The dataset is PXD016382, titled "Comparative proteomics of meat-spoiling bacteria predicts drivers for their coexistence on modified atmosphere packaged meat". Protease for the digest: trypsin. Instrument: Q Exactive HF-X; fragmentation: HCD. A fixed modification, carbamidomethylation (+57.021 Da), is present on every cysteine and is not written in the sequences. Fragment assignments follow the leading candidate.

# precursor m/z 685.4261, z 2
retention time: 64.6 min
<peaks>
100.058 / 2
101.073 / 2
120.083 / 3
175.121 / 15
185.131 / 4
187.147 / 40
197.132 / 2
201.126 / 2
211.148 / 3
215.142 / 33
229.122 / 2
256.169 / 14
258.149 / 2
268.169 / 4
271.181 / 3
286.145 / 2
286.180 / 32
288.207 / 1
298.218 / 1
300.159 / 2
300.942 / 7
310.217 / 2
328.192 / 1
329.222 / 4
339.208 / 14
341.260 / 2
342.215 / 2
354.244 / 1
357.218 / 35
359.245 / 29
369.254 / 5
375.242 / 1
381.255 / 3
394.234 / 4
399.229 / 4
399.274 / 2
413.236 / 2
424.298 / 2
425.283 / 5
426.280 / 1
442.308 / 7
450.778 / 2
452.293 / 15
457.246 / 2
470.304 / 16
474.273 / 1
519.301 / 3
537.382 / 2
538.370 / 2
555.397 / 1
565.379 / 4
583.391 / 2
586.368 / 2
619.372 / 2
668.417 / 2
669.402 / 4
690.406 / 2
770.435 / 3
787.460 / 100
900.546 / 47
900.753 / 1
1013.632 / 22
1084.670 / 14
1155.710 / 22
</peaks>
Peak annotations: 175.121 [y1], 185.131 [LA internal], 187.147 [a2], 197.132 [b2-H2O], 201.126 [TV internal], 211.148 [LP internal], 215.142 [b2], 256.169 [LAA internal], 268.169 [b3-H2O], 286.180 [b3], 298.218 [AIL internal], 329.222 [a4], 339.208 [b4-H2O], 357.218 [b4], 369.254 [LAAI internal], 375.242 [y3], 394.234 [y7++], 442.308 [a5], 450.778 [y8++], 452.293 [b5-H2O], 470.304 [b5], 555.397 [a6], 565.379 [b6-H2O], 583.391 [b6], 619.372 [y5], 690.406 [y6], 770.435 [y7-NH3], 787.460 [y7], 900.546 [y8], 1013.632 [y9], 1084.670 [y10], 1155.710 [y11]
Call: TLAAILPAMLTVR
ID confidence: 99%
Chemical formula: C62H112N16O16S
Error: +15.6 ppm
Backbone bonds with an ion: 9 of 12
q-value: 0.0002
Neutral mass: 1368.838 Da
Residues the ladder does not order: T1-L2, M9-L10, T11-V12